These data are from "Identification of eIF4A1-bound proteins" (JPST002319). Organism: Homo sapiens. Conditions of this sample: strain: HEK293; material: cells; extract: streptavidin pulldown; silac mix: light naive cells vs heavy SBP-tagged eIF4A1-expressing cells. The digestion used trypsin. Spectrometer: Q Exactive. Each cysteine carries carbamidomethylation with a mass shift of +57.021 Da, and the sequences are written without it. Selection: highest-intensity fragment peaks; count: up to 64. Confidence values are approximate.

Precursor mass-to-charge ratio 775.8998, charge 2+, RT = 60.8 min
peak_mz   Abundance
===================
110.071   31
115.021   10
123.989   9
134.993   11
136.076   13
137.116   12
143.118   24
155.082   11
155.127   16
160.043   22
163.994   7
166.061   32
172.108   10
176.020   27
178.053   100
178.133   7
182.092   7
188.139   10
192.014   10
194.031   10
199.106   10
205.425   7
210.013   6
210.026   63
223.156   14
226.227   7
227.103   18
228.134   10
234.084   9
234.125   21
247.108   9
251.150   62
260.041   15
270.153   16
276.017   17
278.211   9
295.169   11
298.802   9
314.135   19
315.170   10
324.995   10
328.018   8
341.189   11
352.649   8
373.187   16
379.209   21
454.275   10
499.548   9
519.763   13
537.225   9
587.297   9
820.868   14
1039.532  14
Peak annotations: 155.127 is y1 | 270.153 is y2 | 341.189 is y3 | 454.275 is y4 | 251.150 is b2 | 379.209 is b3 | 137.116 is y1-H2O | 223.156 is a2 | 110.071 is immonium H
Suggested sequence: IHQCISINMLADK(+8) (prob. 0.99)
PTMs: a heavy SILAC label on K13; Molecular formula: C59[13C]6H111N17[15N]2O20S2; Monoisotopic mass: 1549.7836 Da; Precursor mass error: +0.9 ppm